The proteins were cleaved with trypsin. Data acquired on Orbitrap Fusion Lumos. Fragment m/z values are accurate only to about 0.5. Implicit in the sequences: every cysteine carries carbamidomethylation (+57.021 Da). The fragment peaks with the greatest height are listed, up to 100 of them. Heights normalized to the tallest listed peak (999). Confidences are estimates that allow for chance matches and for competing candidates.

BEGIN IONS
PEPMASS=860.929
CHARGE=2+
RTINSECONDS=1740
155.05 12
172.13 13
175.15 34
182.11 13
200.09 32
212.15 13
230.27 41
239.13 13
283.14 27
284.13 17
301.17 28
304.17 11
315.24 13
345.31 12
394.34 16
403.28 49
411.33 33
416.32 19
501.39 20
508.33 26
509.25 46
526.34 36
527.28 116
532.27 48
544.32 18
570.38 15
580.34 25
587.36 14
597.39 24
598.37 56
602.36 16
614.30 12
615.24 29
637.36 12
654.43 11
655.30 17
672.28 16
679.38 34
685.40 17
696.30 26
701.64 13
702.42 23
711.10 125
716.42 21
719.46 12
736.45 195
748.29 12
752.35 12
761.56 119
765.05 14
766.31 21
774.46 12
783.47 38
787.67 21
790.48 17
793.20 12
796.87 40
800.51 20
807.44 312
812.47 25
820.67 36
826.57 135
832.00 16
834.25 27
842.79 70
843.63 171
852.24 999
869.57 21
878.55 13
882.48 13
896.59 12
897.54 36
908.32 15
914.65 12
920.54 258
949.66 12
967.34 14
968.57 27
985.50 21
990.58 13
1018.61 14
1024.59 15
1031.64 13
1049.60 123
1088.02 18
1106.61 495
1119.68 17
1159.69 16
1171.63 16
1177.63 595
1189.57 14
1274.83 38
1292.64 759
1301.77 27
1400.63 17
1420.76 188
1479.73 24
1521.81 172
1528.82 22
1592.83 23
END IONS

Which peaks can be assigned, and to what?
y1 (175.15) | b2 (200.09) | b3-H2O (283.14) | b3 (301.17) | y3 (403.28) | b4-H2O (411.33) | b5-H2O (526.34) | b5-NH3 (527.28) | y4 (532.27) | y11-H2O^2 (580.34) | b6-H2O (597.39) | b6-NH3 (598.37) | b6 (615.24) | y5 (679.38) | y13^2 (711.10) | y6 (736.45) | y14^2 (761.56) | b8-H2O (783.47) | y15^2 (796.87) | y7 (807.44) | parent-H2O^2 (852.24) | b9-NH3 (897.54) | y8 (920.54) | b10-NH3 (968.57) | b10 (985.50) | y9 (1049.60) | y10 (1106.61) | y11 (1177.63) | y12 (1292.64) | b13-NH3 (1301.77) | y13 (1420.76) | y14 (1521.81) | b15-H2O (1528.82) | y15 (1592.83)

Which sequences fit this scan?
QATKDAGEIAGFEVER
How sure: 0.99
Alternatives: nothing close

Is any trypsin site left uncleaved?
Missed after K4; count 1.

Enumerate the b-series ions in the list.
b2, b3, b6 and b10.